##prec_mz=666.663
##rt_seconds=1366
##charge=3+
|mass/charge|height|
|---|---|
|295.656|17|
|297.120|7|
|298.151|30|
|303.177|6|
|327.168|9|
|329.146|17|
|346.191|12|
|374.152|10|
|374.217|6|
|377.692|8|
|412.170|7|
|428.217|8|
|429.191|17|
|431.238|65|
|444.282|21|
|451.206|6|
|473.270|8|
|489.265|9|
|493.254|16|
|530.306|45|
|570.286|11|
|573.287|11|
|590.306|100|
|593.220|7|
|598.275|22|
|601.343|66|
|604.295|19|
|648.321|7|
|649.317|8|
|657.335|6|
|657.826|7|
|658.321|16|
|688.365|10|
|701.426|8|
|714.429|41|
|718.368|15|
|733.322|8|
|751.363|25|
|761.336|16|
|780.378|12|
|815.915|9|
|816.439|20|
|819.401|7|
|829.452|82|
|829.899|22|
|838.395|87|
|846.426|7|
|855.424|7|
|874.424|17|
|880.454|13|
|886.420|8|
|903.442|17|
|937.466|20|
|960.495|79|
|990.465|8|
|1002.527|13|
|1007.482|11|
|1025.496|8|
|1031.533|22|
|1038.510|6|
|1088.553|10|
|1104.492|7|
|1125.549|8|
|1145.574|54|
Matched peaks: b3 329.15, y4 489.27, b5 570.29, y5 604.30, y6 751.36, y7 838.40, b8-H2O 855.42, y8 937.47, y9 1038.51, y10 1125.55
Top hit: VNDLQTTTSTVSFDQDVK
Confidence: 99%
PTMs: none
Share of listed intensity explained: 16%
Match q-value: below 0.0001
Observed mass: 1996.967 Da
Likely interfering peptide: GMGGAMDLAVGAQR (2+), giving y2 303.18, b5 374.15, y3 374.22, y4 431.24, y5 530.31, y6 601.34, y7 714.43, y8 829.45, y9 960.50, y10 1031.53, y11 1088.55, y12 1145.57

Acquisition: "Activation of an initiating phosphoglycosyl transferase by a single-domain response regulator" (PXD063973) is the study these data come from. The specimen is from Myxococcus xanthus DK 1622. The sample: strain: DK1622 background; material: cells. Proteolysis was carried out with trypsin. Setup: Orbitrap Exploris 480, HCD.